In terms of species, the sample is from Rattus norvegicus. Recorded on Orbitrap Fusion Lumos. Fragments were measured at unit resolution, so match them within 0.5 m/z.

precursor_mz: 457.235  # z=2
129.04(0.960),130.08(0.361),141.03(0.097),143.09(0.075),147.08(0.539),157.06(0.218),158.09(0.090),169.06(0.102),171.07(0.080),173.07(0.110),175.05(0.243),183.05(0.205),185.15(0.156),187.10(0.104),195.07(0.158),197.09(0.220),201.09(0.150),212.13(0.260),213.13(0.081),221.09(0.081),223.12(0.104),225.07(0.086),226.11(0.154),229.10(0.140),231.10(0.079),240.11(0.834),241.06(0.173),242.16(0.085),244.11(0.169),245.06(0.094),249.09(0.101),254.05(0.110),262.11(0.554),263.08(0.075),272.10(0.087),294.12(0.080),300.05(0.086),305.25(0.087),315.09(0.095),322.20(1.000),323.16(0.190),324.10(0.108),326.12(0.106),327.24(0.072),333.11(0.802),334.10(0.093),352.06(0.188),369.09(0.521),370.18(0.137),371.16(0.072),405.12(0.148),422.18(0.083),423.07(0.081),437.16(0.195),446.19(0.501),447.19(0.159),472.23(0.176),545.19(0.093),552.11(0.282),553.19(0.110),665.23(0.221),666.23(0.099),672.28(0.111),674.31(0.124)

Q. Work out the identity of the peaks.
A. 147.08 -> y(1) +K | 262.11 -> y(2) +D | 333.11 -> y(3) +A | 446.19 -> y(4) +I | 674.31 -> y(6) +EV | 240.11 -> b(2) +(-nh3)-QQ | 369.09 -> b(3) +E | 129.04 -> y(1)-H2O | 244.11 -> y(2)-H2O | 315.09 -> y(3)-H2O | 223.12 -> b(2)-NH3 | 352.06 -> b(3)-NH3 | 212.13 -> a(2) | 370.18 -> b(3) isotope | 447.19 -> y(4) isotope

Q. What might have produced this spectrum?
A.
- (-nh3)-QQEVIADK 99%